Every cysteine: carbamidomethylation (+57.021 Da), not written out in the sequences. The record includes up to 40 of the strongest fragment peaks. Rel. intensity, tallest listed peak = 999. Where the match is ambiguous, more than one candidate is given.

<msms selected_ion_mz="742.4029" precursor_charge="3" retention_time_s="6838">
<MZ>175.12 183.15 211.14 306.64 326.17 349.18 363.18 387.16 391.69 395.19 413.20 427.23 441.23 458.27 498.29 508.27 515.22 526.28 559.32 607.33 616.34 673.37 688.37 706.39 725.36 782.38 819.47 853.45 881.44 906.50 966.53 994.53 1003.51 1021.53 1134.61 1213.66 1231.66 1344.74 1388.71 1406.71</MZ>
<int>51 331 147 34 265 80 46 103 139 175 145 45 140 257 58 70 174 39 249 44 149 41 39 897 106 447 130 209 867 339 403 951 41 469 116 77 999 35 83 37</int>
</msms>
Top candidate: RDDQPIGVIPIDSIFTPVSR
Assignment confidence: 99%
Mods: none
Taxon: Bacillus atrophaeus
Neutral mass: 2224.187 Da
Order not shown by the fragments: R1-D3, P17-S19
Peak labels: 175.12 is y(1); 458.27 is y(4); 559.32 is y(5); 706.39 is y(6); 819.47 is y(7); 906.50 is y(8); 1021.53 is y(9); 1134.61 is y(10); 1231.66 is y(11); 616.34 is y(11)^2; 1344.74 is y(12); 387.16 is b(3); 515.22 is b(4); 306.64 is b(5)^2; 725.36 is b(6); 363.18 is b(6)^2; 782.38 is b(7); 391.69 is b(7)^2; 881.44 is b(8); 441.23 is b(8)^2; 994.53 is b(9); 688.37 is y(6)-H2O; 1003.51 is y(9)-H2O; 1213.66 is y(11)-H2O; 607.33 is y(11)-H2O^2; 1388.71 is b(13)-H2O; 853.45 is a(8); 966.53 is a(9); 183.15 is internal-PI-CO; 211.14 is internal-PI; 326.17 is internal-PID; 413.20 is internal-PIDS; 526.28 is internal-PIDSI

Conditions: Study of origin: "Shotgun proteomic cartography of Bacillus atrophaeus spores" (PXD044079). This sample is of Bacillus atrophaeus ATCC 9372 origin. Conditions of this sample: strain: ATCC 9372; material: spores; extract: SDS-PAGE single band, trypsin digest. Cleaved with trypsin. These spectra were measured on Q Exactive HF.